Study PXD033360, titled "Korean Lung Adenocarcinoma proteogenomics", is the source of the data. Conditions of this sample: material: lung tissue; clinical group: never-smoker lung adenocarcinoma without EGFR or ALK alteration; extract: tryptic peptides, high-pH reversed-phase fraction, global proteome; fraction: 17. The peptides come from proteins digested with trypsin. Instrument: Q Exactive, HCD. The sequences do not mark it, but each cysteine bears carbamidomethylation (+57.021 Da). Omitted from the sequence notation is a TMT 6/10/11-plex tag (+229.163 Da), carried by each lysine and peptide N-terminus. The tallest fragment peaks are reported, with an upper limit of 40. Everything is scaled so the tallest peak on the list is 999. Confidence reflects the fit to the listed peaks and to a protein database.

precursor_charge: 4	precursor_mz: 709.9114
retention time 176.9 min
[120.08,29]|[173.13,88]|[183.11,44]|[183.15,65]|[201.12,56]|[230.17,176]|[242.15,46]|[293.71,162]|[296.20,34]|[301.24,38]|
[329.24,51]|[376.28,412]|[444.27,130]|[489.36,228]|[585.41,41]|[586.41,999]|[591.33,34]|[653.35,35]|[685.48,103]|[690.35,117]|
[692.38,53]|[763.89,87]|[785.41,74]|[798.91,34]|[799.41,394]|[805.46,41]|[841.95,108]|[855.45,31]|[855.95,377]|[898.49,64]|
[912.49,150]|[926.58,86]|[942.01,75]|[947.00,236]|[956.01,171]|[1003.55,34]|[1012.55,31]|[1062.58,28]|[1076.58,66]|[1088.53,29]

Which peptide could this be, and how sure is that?
VDFTLSSERDFALLSLQVPLK
P(correct): 99%
Next best: none

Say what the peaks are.
y3 at 586.41 | y1 at 376.28 | b12++ at 799.41 | b13++ at 855.95 | b15-H2O++ at 947.00 | y2 at 489.36 | intact tag at 230.17 | b15++ at 956.01 | y3++ at 293.71 | b14++ at 912.49 | b2 at 444.27 | b10++ at 690.35 | y4 at 685.48 | int LS-CO at 173.13 | b11++ at 763.89 | b17++ at 1076.58 | int LS at 201.12 | b4 at 692.38 | b1 at 329.24 | int LQ at 242.15 | int LS-H2O at 183.11 | b5 at 805.46 | a1 at 301.24 | b3 at 591.33 | b16-H2O++ at 1003.55 | b16++ at 1012.55 | imm. F at 120.08

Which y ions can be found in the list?
y1, y2, y3 and y4.

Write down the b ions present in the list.
b1, b2, b3, b4, b5, b10, b11, b12, b13, b14, b15, b16 and b17.

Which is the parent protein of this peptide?
Complement C4-A (C4A, P0C0L4), residues 72 to 92 (not unique: other genes encoding it, 1).